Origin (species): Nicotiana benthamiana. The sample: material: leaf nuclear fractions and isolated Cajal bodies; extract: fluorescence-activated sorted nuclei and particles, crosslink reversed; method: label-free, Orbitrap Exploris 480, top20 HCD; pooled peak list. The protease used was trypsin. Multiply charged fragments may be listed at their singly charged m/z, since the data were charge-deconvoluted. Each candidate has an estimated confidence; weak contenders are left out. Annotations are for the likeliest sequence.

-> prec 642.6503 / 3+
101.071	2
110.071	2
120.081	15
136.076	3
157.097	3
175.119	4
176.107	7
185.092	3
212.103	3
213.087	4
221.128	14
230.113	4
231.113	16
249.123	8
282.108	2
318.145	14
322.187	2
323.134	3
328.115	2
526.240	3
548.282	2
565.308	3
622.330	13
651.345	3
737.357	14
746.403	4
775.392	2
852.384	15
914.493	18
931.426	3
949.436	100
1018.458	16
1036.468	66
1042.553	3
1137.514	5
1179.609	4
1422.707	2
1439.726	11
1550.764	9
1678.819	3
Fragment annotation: 175.119 = y1 +R | 746.403 = y6 | 914.493 = y8 +PA | 1042.553 = y9 +Q | 1179.609 = y10 +H | 1439.726 = y12 +PY | 1422.707 = y12-NH3 | 1550.764 = y13-NH3 | 775.392 = y13-H2O^2 | 1678.819 = y14-NH3 | 213.087 = b2-H2O | 101.071 = imm(Q) | 110.071 = imm(H) | 136.076 = imm(Y)
Proposed peptide: [+42.0106]-STQQPYHQPATLEEVR - 0.90
Calculated mass: 1924.9279 Da
Precursor mass error: +0.6 ppm
Explained intensity: 18%
From protein: Polyadenylate-binding protein RBP47B' (LOC104219585, A0A1U7W2U8)
Location: 2-17
Observed mass: 1924.929 Da
Order taken from the database: S1-Q4, P5-Y6, P9-A10, T11-V15